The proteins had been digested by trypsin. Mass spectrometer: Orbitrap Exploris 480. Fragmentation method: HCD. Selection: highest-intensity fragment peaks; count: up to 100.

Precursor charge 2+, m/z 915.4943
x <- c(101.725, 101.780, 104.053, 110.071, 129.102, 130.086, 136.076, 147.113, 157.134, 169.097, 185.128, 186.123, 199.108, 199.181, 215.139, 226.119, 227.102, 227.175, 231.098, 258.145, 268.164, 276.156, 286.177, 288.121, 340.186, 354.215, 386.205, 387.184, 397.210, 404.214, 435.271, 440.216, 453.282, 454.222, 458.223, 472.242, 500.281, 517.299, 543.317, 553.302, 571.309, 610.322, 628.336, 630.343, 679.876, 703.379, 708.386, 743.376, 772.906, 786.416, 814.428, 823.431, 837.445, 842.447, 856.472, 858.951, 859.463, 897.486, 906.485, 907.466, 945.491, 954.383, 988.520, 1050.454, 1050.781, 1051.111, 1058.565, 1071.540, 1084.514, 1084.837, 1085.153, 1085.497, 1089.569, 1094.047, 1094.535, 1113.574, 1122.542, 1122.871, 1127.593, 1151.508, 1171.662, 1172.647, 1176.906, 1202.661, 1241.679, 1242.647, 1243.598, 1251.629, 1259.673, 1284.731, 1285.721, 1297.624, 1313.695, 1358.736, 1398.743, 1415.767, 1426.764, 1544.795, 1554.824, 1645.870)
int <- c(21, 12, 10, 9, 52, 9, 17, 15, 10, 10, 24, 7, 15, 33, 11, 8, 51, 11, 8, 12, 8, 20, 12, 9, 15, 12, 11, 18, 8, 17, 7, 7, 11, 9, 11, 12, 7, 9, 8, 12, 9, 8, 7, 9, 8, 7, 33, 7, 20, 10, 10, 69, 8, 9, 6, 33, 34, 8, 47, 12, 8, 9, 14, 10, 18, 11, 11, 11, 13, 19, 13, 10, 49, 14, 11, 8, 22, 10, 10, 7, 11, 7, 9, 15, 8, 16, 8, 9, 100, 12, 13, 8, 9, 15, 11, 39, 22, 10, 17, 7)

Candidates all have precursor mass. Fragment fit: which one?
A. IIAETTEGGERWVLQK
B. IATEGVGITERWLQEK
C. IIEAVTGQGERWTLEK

B.

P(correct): 0.99
Interpreted peaks: y1 147.113, y2 276.156, y3 404.214, y4 517.299, y5 703.379, y7 988.520, y8 1089.569, y9 1202.661, y10 1259.673, y10++ 630.343, y11 1358.736, y11++ 679.876, y12 1415.767, y12++ 708.386, y13 1544.795, y13++ 772.906, y14 1645.870, y14++ 823.431, y15++ 858.951, b2 185.128, b3 286.177, b5 472.242, b6 571.309, b7 628.336, b11 1127.593, b12 1313.695, b13 1426.764, b14 1554.824, y1-H2O 129.102, y1-NH3 130.086, y2-H2O 258.145, y3-H2O 386.205, y3-NH3 387.184, y10-H2O 1241.679, y10-NH3 1242.647, y12-NH3 1398.743, y14-H2O++ 814.428, b3-H2O 268.164, b4-H2O 397.210, b6-H2O 553.302, b7-H2O 610.322, a2 157.134, a6 543.317, precursor-H2O++ 906.485, int IT 215.139, int TE 231.098, int TEG 288.121, int ITER 500.281